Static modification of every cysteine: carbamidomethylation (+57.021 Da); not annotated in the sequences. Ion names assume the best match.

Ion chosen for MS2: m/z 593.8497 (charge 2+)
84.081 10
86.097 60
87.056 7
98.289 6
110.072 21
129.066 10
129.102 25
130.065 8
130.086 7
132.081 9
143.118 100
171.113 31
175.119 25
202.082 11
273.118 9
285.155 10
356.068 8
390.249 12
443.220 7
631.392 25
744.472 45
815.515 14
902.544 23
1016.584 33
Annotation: 143.12: a2; 86.10: immonium L/I; 744.47: y6; 1016.58: y9; 171.11: b2; 175.12: y1; 631.39: y5; 902.54: y8; 815.52: y7; 390.25: y3; 202.08: internal NS; 84.08: immonium K-NH3; 285.16: b3; 273.12: internal NSA; 87.06: immonium N; 443.22: b5
Likeliest peptide: GINSALQLSKR (prob. 0.99)
Matched intensity: 82%
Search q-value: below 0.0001
Residues whose order the peaks leave open: G1-I2, Q7-L8, S9-K10

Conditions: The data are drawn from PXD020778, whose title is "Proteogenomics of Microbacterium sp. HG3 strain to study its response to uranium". Material from Microbacterium sp. was analysed. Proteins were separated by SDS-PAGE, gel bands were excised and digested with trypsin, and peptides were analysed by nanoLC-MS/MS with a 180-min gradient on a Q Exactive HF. Sample conditions: strain: HG3. The proteins were cleaved with trypsin. Instrument of acquisition: Q Exactive HF.